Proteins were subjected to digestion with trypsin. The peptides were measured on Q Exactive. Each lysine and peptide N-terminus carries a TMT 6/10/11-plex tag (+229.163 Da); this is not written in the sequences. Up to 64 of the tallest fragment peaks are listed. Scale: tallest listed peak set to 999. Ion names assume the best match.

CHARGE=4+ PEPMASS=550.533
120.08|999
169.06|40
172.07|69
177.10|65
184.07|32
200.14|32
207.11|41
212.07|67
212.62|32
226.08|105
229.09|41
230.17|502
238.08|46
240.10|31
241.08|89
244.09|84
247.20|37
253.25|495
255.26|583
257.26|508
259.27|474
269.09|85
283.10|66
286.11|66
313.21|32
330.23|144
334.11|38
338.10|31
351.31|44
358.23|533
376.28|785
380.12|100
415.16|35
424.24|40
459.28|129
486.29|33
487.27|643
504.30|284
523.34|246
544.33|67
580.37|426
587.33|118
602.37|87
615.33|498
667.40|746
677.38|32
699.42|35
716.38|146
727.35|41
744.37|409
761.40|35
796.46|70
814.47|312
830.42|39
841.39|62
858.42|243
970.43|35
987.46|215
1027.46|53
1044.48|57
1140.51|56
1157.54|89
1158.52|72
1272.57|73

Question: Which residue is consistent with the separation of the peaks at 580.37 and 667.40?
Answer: Gap 87.03: serine (S), residue mass 87.03.

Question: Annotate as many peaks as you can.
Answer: 376.28 y1 | 523.34 y2 | 580.37 y3 | 667.40 y4 | 814.47 y5 | 358.23 b1 | 487.27 b2 | 615.33 b3 | 744.37 b4 | 858.42 b5 | 987.46 b6 | 1044.48 b7 | 1158.52 b8 | 1272.57 b9 | 796.46 y5-H2O | 727.35 b4-NH3 | 841.39 b5-NH3 | 970.43 b6-NH3 | 1027.46 b7-NH3 | 1140.51 b8-H2O | 330.23 a1 | 459.28 a2 | 587.33 a3 | 716.38 a4 | 830.42 a5 | 172.07 internal-GN | 226.08 internal-EN-H2O | 229.09 internal-NN | 244.09 internal-EN | 286.11 internal-GNN | 415.16 internal-NEGN | 120.08 immonium F | 230.17 tag ion

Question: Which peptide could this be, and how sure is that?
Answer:
1. QEQENEGNNIFSGFK (confidence 99%)